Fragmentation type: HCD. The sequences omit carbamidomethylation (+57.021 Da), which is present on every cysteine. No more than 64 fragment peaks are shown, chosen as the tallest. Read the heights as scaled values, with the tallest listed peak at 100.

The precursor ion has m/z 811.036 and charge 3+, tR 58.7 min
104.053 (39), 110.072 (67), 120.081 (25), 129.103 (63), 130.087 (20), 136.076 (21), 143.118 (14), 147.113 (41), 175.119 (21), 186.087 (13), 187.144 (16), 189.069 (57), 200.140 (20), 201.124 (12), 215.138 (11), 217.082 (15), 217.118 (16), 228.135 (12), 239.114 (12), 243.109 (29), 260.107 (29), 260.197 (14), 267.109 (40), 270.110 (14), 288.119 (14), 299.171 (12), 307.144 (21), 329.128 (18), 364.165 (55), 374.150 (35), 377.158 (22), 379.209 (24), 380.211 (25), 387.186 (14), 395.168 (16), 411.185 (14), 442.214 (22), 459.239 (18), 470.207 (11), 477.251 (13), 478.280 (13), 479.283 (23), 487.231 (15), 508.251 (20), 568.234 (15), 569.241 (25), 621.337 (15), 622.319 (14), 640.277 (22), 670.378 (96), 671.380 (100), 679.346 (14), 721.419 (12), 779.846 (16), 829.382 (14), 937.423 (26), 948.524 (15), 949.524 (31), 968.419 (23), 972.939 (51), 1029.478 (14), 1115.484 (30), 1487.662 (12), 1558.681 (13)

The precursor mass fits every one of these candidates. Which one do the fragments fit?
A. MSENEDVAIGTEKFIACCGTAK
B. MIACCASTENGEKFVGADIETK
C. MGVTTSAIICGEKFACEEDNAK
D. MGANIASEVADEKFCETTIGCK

D. Matched fragment ions of the b and y series: 1 for A, 1 for B, 2 for C and 18 for D.

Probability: 99%
Assignments:
m/z 147.113: y1
m/z 307.144: y2
m/z 364.165: y3
m/z 477.251: y4
m/z 679.346: y6
m/z 968.419: y8
m/z 1115.484: y9
m/z 1487.662: y12
m/z 1558.681: y13
m/z 779.846: y13²⁺
m/z 829.382: y14²⁺
m/z 937.423: y16²⁺
m/z 972.939: y17²⁺
m/z 1029.478: y18²⁺
m/z 189.069: b2
m/z 260.107: b3
m/z 374.150: b4
m/z 487.231: b5
m/z 129.103: y1-H2O
m/z 130.087: y1-NH3
m/z 459.239: y4-H2O
m/z 470.207: b5-NH3
m/z 243.109: int. GAN
m/z 270.110: int. ASE-H2O
m/z 288.119: int. ASE
m/z 299.171: int. ANI
m/z 387.186: int. ASEV
m/z 104.053: Imm-M
m/z 120.081: Imm-F